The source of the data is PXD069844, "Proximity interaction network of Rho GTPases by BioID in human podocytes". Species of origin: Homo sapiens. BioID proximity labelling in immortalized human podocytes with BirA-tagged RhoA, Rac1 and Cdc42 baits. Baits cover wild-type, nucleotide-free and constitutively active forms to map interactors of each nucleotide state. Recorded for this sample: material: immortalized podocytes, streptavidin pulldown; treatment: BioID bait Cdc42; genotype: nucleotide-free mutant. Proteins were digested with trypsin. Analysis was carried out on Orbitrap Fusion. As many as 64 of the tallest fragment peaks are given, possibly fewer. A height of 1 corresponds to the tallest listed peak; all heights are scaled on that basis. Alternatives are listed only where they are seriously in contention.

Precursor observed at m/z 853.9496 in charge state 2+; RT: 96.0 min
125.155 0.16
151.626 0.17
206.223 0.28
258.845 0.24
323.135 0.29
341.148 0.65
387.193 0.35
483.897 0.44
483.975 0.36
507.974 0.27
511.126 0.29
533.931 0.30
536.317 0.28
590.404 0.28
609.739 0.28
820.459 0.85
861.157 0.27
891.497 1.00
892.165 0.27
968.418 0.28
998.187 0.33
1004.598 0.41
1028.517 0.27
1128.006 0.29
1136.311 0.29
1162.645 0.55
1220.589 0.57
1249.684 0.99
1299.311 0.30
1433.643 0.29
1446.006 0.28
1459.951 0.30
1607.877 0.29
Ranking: {"ETQVSGTLAGTVTVTSR": 0.90}
Elemental formula: C70H123N21O28
Calculated monoisotopic mass: 1705.8846 Da
Precursor mass error: +0.0 ppm
Intensity explained: 32%
Backbone bonds with an ion: 4 of 16
Protein match: Nectin-2 (NECTIN2, Q92692)
Fragment annotation:
| m/z | ion |
|---|---|
| 820.459 | y8 |
| 891.497 | y9 |
| 1162.645 | y12 |
| 1249.684 | y13 |
| 341.148 | b3-18 |